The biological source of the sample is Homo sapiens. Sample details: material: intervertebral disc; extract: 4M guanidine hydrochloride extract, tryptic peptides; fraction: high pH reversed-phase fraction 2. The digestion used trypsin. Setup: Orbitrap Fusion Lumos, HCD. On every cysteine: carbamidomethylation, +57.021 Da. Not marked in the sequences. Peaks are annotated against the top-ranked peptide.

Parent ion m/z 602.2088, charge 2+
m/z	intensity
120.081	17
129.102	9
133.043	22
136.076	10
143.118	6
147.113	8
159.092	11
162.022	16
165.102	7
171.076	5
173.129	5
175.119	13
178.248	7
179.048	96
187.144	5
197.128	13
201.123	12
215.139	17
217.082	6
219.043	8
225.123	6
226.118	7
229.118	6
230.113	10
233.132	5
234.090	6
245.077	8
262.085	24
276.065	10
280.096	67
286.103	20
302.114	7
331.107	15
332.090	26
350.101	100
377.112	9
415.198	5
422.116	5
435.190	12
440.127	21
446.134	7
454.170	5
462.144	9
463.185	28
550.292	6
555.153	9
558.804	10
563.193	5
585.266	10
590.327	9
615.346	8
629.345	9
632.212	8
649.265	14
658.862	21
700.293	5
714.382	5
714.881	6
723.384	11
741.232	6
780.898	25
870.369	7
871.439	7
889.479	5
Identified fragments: 179.048 = y1 +C | 280.096 = y2 +T | 440.127 = y3 +C | 555.153 = y4 +D | 741.232 = y5 +W | 350.101 = b3 +DSM(ox) | 463.185 = b4 +I | 649.265 = b5 +W | 262.085 = y2-H2O | 422.116 = y3-H2O | 286.103 = b3-CH4SO | 332.090 = b3-H2O | 585.266 = b5-CH4SO | 700.293 = b6-CH4SO | 435.190 = a4 | 276.065 = internal-DC | 302.114 = internal-WD | 377.112 = internal-DCT | 415.198 = internal-IWD | 462.144 = internal-WDC | 563.193 = internal-WDCT | 133.043 = immonium C(cam) | 159.092 = immonium W
Interpretation: DSM(ox)IWDCTC (0.99)
Modified residues: oxidation on M3
Precursor mass error: -1.0 ppm
Cleavages seen: 6 of 8
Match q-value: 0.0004
From protein: Fibronectin (FN1, P02751)
Protein's organism: Homo sapiens
Observed mass: 1202.403 Da
Cleavage: one end was not made by the enzyme